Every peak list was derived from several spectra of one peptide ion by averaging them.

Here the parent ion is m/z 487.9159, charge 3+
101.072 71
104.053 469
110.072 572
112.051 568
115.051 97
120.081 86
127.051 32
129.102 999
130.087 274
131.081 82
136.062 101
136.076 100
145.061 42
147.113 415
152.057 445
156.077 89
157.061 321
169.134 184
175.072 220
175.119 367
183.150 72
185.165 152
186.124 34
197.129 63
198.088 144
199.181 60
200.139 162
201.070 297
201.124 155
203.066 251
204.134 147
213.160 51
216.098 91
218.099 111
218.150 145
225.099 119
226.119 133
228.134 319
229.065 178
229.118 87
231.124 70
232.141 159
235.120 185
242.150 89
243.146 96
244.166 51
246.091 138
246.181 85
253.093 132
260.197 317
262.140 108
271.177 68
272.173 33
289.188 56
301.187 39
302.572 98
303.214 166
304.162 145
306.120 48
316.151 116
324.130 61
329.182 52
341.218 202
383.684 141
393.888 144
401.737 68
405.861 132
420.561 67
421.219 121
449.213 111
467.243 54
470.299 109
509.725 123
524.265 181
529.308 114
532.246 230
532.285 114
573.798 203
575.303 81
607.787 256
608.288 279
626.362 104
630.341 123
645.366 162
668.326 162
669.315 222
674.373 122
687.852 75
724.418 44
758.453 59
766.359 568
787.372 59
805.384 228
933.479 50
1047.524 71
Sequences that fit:
#1 SDLVNKHSEYAAK	99%
PTMs: none; Formula: C63H100N18O22; Monoisotopic mass: 1460.7260 Da
Fragment annotation:
mz,ion
110.072,immonium H
129.102,y1-18
130.087,y1-17
136.076,immonium Y
147.113,y1
175.072,a2
200.139,y2-18
201.124,y2-17
203.066,b2
218.150,y2
271.177,y3-18
289.188,y3
316.151,b3
329.182,b6^2+
420.561,y11^3+
467.243,y8^2+
524.265,y9^2+
573.798,y10^2+
630.341,y11^2+
668.326,y6
687.852,y12^2+
787.372,y7-18
805.384,y7
933.479,y8
1047.524,y9

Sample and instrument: Material from Escherichia coli was analysed. Ion dissociation was performed by HCD.